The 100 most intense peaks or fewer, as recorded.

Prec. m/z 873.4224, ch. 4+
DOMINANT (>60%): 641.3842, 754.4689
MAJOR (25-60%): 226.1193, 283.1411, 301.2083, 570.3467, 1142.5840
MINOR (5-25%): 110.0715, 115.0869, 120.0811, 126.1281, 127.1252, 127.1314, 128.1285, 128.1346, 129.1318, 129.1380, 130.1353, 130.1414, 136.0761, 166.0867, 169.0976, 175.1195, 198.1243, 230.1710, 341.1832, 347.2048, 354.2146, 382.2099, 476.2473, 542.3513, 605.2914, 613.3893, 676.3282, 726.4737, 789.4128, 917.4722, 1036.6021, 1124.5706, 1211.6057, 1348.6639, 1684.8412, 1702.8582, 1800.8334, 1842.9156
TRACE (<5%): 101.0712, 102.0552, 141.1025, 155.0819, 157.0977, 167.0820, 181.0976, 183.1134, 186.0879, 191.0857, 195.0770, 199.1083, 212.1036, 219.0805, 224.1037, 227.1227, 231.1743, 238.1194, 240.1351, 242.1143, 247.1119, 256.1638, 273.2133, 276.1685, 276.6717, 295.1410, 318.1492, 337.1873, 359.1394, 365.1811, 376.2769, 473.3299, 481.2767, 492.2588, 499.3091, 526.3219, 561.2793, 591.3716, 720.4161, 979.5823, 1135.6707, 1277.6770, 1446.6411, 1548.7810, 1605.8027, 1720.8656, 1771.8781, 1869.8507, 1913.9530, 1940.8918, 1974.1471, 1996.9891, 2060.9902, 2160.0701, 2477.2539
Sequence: [TMT6plex]-APTAALPQGVVM[Oxidation]AAS[Phospho]PGSLHS[Phospho]PQQLAEEATR
Confidence: 99%
Lower-ranked matches: -
Modified residues: a TMT 6/10/11-plex tag on the N-terminus, oxidation on M12, phosphorylation on S15 and phosphorylation on S21; Theoretical neutral mass: 3489.6567 Da; Matched intensity: 84%; Cleavages seen: 19 of 30; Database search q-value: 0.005; Taxon: Homo sapiens; Stretches of unproven order: P2-T3, P7-Q8, V11-S15, P16-L19, H20-S21, P22-Q23
Interpreted peaks: 175.1195 [y1], 276.1685 [y2], 347.2048 [y3], 476.2473 [y4], 605.2914 [y5], 676.3282 [y6], 789.4128 [y7], 917.4722 [y8], 1142.5840 [y10], 1446.6411 [y12], 1800.8334 [y16], 301.2083 [b1], 499.3091 [b3], 570.3467 [b4], 641.3842 [b5], 754.4689 [b6], 979.5823 [b8], 1036.6021 [b9], 1135.6707 [b10], 1124.5706 [y10-H2O], 1211.6057 [y11-H3PO4], 1348.6639 [y12-H3PO4], 1548.7810 [y14-H3PO4], 1605.8027 [y15-H3PO4], 1702.8582 [y16-H3PO4], 1869.8507 [y17-H3PO4], 1940.8918 [y18-H3PO4], 1913.9530 [b18-H2O], 273.2133 [a1], 542.3513 [a4], 613.3893 [a5], 726.4737 [a6], 155.0819 [int(PG)], 157.0977 [int(GV)], 181.0976 [int(PT-H2O)], 186.0879 [int(QG)], 191.0857 [int(M[Oxidation]A-CO)], 198.1243 [int(PQ-CO)], 199.1083 [int(PT)], 219.0805 [int(M[Oxidation]A)], 224.1037 [int(PGS-H2O)], 226.1193 [int(PQ)], 242.1143 [int(PGS)], 247.1119 [int(VM[Oxidation])], 283.1411 [int(PQG)], 318.1492 [int(VM[Oxidation]A)], 341.1832 [int(PTAA)], 382.2099 [int(PQGV)], 481.2767 [int(PQGVV)], 492.2588 [int(PGSLH)], 101.0712 [immonium Q], 102.0552 [immonium E], 110.0715 [immonium H], 230.1710 [whole tag], 126.1281 [reporter], 127.1252 [reporter], 127.1314 [reporter], 128.1285 [reporter], 128.1346 [reporter], 129.1318 [reporter], 129.1380 [reporter], 130.1353 [reporter], 130.1414 [reporter], 227.1227 [int(PQ) isotope], 231.1743 [whole tag isotope]

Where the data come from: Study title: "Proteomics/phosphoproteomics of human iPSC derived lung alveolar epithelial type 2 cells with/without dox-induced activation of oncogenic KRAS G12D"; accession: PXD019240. Derived from Homo sapiens. Sample conditions: strain: iPSC line with NKX2-1 GFP and SFTPC tdTomato reporters; material: iPSC-derived alveolar epithelial type 2 cells; genotype: doxycycline-inducible KRAS G12D in AAVS1; extract: phosphopeptide enrichment; tmt mix: doxycycline vs vehicle. The peptides result from digestion with trypsin. Instrument | Q Exactive HF-X. Multiply charged fragments may be listed at their singly charged m/z, since the data were charge-deconvoluted.